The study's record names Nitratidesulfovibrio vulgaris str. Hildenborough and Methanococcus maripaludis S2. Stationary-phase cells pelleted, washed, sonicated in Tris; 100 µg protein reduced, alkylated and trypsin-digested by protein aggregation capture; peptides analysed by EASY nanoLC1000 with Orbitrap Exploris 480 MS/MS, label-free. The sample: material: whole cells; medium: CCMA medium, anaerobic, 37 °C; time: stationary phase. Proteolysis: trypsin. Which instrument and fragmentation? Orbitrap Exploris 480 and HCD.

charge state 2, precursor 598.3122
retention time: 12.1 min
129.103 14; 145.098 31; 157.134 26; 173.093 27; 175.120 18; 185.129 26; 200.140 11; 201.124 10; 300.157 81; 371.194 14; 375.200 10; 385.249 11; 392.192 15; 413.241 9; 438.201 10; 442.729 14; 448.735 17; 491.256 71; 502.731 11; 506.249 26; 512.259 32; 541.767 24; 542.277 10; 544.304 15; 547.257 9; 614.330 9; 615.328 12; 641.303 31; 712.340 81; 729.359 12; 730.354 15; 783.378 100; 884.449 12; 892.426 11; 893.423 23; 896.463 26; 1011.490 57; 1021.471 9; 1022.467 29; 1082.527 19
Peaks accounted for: y1 +R (175.12) | y3 +AE (375.20) | y4 +H (512.26) | y5 +E (641.30) | y6 +A (712.34) | y7 +A (783.38) | y7 2+ (392.19) | y8 +L (896.46) | y8 2+ (448.74) | y9 +D (1011.49) | y9 2+ (506.25) | y10 +A (1082.53) | y10 2+ (541.77) | b2 +LA (185.13) | b3 +D (300.16) | b4 +L (413.24) | a2 (157.13) | a4 (385.25) | int(ADLA) (371.19)
Proposed peptide: LADLAAEHAER - confident, 99%
PTMs: none
Chemical formula: C50H82N16O18
Calculated monoisotopic mass: 1194.5993 Da
Precursor error: +8.8 ppm
Neutral mass: 1194.610 Da